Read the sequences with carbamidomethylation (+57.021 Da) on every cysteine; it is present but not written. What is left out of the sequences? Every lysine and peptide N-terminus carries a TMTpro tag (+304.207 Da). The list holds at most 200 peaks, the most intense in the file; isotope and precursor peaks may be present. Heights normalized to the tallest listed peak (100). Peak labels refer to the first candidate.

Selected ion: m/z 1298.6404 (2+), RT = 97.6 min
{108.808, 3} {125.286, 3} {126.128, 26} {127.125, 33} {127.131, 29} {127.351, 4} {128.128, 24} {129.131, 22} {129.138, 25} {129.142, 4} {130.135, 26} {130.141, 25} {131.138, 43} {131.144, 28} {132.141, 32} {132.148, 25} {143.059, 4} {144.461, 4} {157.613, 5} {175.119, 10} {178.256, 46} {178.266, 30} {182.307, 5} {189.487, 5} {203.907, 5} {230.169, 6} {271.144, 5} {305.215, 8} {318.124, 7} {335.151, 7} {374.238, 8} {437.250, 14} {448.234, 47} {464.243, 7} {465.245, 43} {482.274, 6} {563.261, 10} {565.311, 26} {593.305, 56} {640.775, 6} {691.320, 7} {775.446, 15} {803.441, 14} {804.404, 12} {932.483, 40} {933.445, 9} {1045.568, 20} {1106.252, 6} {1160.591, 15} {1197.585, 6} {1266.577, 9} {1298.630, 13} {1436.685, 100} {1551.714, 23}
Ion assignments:
reporter: 126.128
reporter: 127.125
reporter: 127.131
reporter: 128.128
reporter: 129.131
reporter: 129.138
reporter: 129.142
reporter: 130.135
reporter: 130.141
reporter: 131.138
reporter: 131.144
reporter: 132.141
reporter: 132.148
y1+: 175.119
whole tag: 305.215
y2-NH3+: 318.124
y2+: 335.151
a1+: 437.250
y3+: 448.234
b1+: 465.245
y4+: 563.261
a2+: 565.311
b2+: 593.305
y5+: 691.320
a4+: 775.446
b4+: 803.441
y6+: 804.404
b5+: 932.483
y7+: 933.445
b6+: 1045.568
b7+: 1160.591
y10+: 1266.577
y12+: 1436.685
y13+: 1551.714
ID: CQPLELDGLGFEELQDLCR (confidence 99%)
Modifications: only the fixed ones
Elemental formula: C105[13C]7H179N27[15N]2O37S2
Calculated monoisotopic mass: 2595.2634 Da
Explained intensity: 83%
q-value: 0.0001
Protein match: Troponin I, cardiac muscle (Tnni3, P48787)
Protein positions: 81-99
Taxon: Mus musculus
Residues the ladder does not order: P3-L4, G8-L9, G10-E12

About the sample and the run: The sample is from Mus musculus. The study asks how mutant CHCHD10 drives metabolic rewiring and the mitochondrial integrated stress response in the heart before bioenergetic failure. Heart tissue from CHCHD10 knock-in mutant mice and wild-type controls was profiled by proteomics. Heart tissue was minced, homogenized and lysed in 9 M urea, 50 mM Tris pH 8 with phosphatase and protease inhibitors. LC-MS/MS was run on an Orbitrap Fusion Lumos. Recorded for this sample: material: heart. Proteins were digested with trypsin. Fragment spectra were generated by HCD and measured on Orbitrap Fusion Lumos.